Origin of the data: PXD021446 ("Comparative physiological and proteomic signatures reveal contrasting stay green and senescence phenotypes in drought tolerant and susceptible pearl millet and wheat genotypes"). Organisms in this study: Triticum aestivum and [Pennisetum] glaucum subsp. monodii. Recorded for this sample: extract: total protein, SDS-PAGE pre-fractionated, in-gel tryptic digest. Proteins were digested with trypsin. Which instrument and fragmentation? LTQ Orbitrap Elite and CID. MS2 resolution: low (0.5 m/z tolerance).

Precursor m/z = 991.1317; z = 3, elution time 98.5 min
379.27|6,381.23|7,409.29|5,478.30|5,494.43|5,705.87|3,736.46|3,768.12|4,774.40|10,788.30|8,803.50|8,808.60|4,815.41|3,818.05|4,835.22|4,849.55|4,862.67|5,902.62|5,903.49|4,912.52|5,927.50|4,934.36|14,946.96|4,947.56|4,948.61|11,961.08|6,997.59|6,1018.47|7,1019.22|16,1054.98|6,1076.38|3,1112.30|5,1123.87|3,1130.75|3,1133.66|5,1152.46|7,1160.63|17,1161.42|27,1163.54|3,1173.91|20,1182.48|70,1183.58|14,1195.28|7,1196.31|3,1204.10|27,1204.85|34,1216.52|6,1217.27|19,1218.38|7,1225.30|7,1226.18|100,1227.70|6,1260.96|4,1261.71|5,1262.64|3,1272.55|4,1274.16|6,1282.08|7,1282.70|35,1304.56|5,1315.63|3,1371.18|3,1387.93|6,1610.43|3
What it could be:
1) GFGFISPDDGSEDLFVHQSSIK[+43.0058]ADGFR (strong)
Modified residues: carbamylation on K22 | Calculated mass: 2970.3784 Da | Matched intensity: 23% | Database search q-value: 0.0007 | Neutral mass: 2970.373 Da | Stretches of unproven order: G1-F4, I5-S6, P7-L14, F15-S20, A23-D24, G25-R27
Peak annotations: 379.27 is y3+, 409.29 is b4+, 736.46 is y6+, 768.12 is y13++, 788.30 is y21+++, 849.55 is y7+, 1173.91 is y21-NH3++, 1182.48 is y21++, 1204.10 is b22++, 1282.08 is y23++